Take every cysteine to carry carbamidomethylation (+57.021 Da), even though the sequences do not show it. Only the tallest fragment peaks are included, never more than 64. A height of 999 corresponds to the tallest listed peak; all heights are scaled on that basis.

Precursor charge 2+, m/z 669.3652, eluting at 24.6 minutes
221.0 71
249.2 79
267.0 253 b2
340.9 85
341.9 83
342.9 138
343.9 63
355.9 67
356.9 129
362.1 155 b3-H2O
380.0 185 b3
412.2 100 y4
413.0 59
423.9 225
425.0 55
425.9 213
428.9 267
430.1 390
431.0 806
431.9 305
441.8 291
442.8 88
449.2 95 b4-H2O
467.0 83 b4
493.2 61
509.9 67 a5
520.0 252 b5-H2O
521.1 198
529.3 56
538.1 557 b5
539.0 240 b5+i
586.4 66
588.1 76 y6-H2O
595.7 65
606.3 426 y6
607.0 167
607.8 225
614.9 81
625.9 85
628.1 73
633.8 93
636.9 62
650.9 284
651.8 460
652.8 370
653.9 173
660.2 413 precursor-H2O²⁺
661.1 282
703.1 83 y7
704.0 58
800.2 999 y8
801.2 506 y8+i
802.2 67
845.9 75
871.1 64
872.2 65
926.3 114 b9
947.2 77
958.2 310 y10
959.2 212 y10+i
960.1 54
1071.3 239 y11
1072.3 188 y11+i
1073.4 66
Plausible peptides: {"HELSAPPPPPPAK": "99%"}
Elemental formula: C62H96N16O17
Error: +1.4 ppm
Share of listed intensity explained: 45%
Order not shown by the fragments: H1-E2, P10-K13

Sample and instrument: The enzyme used for digestion was trypsin. The technique used to fragment the peptides was CID. The fragment scans are low resolution (about ±0.5 m/z).